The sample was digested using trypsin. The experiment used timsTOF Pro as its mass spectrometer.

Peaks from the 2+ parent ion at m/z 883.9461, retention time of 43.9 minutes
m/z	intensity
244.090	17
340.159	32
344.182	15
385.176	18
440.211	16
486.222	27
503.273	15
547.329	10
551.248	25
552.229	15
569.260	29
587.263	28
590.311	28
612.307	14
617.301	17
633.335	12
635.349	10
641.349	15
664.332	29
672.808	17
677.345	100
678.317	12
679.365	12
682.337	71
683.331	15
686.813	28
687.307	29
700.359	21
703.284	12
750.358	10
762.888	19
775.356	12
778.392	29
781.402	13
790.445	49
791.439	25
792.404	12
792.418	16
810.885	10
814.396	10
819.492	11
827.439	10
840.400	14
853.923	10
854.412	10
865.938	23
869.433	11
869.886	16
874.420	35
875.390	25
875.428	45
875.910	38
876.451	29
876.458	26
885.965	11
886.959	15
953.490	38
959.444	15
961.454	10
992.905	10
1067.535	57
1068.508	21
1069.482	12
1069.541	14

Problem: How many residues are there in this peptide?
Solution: Length: 15 residues.

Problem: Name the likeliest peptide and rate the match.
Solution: ELDQTINYLSSNEIK - 0.99

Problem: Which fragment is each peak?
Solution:
b4: 486.22
y4: 503.27
b5-18: 569.26
b5: 587.26
y5: 590.31
y11^2: 641.35
y6: 677.35
b6-18: 682.34
b6-17: 683.33
b6: 700.36
y13^2: 762.89
y7: 790.45
b7: 814.40
p-17^2: 875.43
y8: 953.49
b8-18: 959.44
y9: 1067.54